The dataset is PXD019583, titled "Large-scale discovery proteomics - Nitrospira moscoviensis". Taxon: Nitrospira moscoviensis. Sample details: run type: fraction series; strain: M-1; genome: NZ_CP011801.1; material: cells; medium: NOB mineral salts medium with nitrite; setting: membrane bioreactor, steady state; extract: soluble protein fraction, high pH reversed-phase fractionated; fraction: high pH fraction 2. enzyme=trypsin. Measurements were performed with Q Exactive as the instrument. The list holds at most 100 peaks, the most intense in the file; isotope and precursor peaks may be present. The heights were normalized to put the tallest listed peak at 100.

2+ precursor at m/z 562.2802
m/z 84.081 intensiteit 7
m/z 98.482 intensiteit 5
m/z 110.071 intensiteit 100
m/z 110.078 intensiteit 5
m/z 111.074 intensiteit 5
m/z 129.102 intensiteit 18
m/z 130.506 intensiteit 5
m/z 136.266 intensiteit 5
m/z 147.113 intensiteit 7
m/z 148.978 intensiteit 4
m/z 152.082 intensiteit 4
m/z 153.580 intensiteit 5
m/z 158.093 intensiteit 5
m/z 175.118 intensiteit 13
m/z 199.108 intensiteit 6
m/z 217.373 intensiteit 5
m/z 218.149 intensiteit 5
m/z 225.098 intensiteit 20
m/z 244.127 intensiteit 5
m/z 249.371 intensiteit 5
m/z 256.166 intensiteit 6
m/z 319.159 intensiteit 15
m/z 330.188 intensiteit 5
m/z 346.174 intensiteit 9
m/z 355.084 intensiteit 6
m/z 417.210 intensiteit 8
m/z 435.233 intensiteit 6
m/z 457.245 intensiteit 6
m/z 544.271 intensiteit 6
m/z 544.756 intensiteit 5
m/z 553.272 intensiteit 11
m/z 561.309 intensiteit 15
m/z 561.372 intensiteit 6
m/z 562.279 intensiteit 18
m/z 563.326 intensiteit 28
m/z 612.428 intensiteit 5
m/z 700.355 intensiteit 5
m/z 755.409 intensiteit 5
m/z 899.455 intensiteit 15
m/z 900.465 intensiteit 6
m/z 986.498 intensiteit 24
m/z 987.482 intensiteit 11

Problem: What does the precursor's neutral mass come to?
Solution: Multiplying (m/z − 1.00728) by 2 gives a neutral mass of 1122.546 Da.

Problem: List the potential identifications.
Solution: HSGSLNAGPQR
Chance of being right: 0.99

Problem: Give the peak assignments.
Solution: imm H at 110.071; imm H iso1 at 111.074; y1-NH3 at 158.093; y1 at 175.118; b2 at 225.098; y4 at 457.245; parent-H2O(2+) at 553.272; parent(2+) at 562.279; y7 at 755.409; y9 at 899.455; y9 iso1 at 900.465; y10 at 986.498

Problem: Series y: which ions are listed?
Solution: y1, y4, y7, y9 and y10.

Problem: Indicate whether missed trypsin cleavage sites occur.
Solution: Count: 0.